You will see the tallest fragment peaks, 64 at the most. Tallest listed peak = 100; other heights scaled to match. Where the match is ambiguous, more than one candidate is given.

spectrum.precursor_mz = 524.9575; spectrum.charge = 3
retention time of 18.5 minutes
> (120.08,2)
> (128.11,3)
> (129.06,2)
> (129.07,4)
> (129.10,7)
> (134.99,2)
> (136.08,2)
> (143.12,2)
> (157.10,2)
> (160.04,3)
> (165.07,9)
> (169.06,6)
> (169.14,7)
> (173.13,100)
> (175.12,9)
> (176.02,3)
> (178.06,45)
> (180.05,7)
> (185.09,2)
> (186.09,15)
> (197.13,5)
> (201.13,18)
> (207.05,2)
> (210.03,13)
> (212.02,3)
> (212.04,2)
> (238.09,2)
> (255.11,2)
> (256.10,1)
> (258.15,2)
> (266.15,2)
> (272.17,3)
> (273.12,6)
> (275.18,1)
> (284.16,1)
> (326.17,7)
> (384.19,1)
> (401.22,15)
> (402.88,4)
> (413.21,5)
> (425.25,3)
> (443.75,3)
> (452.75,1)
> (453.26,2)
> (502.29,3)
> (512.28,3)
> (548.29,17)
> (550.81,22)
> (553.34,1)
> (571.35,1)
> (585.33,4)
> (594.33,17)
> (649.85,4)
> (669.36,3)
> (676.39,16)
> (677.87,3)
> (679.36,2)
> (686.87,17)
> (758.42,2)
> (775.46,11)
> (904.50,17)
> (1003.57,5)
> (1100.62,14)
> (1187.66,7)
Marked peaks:
120.08,imm. F
157.10,int. SP-28
169.14,int. PV-28
173.13,a(2)
175.12,y(1)
185.09,int. SP
186.09,int. GQ
197.13,int. PV
201.13,b(2)
255.11,int. GQS-18
258.15,b(3)
266.15,int. SPV-18
273.12,int. GQS
284.16,int. SPV
326.17,int. PVE
384.19,y(3)-17
401.22,y(3)
413.21,int. SPVE
425.25,int. PVEV
443.75,y(7)-18^2
452.75,y(7)^2
502.29,y(8)^2
548.29,y(4)
550.81,y(9)^2
553.34,int. PVEVK
585.33,y(10)-18^2
594.33,y(10)^2
649.85,y(11)-17^2
669.36,b(7)
676.39,y(5)
677.87,y(12)-18^2
686.87,y(12)^2
775.46,y(6)
904.50,y(7)
1003.57,y(8)
1100.62,y(9)
1187.66,y(10)
Candidate: SLGQSPVEVKFPER (prob. 90%)
Modified residues: none
Calculated mass: 1571.8308 Da
Mass error: +12.6 ppm
Matched intensity: 73%
Protein match: Dipeptidase 3 (Dpep3, Q9DA79)

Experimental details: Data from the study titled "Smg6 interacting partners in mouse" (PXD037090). Sample source (organism): Mus musculus. The study asks how the NMD endonuclease SMG6 acts in male germ cells and whether it links to the chromatoid body and the piRNA pathway. Testis lysates from adult mice were immunoprecipitated with anti-SMG6, anti-SMG7 or rabbit IgG control, and the bound proteins were identified by mass spectrometry. Recorded for this sample: material: testis lysate; treatment: immunoprecipitation with anti-SMG7. Enzyme: trypsin. Fragment spectra were generated by HCD and measured on LTQ Orbitrap Elite.